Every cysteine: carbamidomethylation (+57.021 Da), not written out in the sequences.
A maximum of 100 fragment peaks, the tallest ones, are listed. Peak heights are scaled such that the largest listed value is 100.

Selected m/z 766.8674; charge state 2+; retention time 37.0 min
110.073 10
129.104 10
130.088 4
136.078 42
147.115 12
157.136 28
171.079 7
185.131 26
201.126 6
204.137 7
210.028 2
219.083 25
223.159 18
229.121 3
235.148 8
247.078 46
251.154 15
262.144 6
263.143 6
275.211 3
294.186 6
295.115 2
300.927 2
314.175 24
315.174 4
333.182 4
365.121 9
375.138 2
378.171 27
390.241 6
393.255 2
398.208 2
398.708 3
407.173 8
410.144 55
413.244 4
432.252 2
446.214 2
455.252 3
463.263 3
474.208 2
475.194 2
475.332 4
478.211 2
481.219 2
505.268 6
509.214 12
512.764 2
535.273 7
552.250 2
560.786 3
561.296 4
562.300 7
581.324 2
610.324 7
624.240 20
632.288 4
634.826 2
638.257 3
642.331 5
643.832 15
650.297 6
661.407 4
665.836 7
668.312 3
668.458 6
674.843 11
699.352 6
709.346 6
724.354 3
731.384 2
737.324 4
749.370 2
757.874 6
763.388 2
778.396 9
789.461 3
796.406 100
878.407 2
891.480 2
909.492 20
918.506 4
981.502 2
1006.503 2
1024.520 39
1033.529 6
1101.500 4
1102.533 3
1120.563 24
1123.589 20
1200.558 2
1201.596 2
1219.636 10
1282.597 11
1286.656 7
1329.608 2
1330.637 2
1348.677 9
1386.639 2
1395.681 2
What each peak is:
147.115: y1 +K
262.144: y2 +D
390.241: y3 +K
505.268: y4 +D
642.331: y5 +H
699.352: y6 +G
796.406: y7 +P
398.708: y7++
909.492: y8 +I
455.252: y8++
1024.520: y9 +D
512.764: y9++
1123.589: y10 +V
562.300: y10++
1286.656: y11 +Y
643.832: y11++
709.346: y12++ +M
247.078: b2 +DM
410.144: b3 +Y
509.214: b4 +V
624.240: b5 +D
737.324: b6 +I
129.104: y1-H2O
130.088: y1-NH3
778.396: y7-H2O
891.480: y8-H2O
1006.503: y9-H2O
634.826: y11-H2O++
219.083: a2
481.219: a4
201.126: DI-CO internal
229.121: DI internal
235.148: YV-CO internal
263.143: YV internal
295.115: MY internal
378.171: YVD internal
407.173: PGHD internal
535.273: PGHDK internal
650.297: PGHDKD internal
110.073: imm(H)
136.078: imm(Y)
Top hit: DMYVDIPGHDKDK (almost certain, 99%)
Explained intensity: 63%
Bonds covered: 12 of 12
Order taken from the database: none
Probable co-eluting peptide: HIGEDGYTVEVEGK [z=2] - y2 204.137, b2 251.154, y3 333.182, y4 432.252, b5 552.250, y5 561.296, y9 981.502, b10 1101.500, y12 1282.597, b12 1329.608, b13 1386.639, y13 1395.681

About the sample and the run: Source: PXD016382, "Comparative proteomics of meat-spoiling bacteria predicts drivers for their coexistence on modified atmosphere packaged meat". The proteins were cleaved with trypsin. Fragmentation by HCD; spectra measured on Q Exactive HF-X.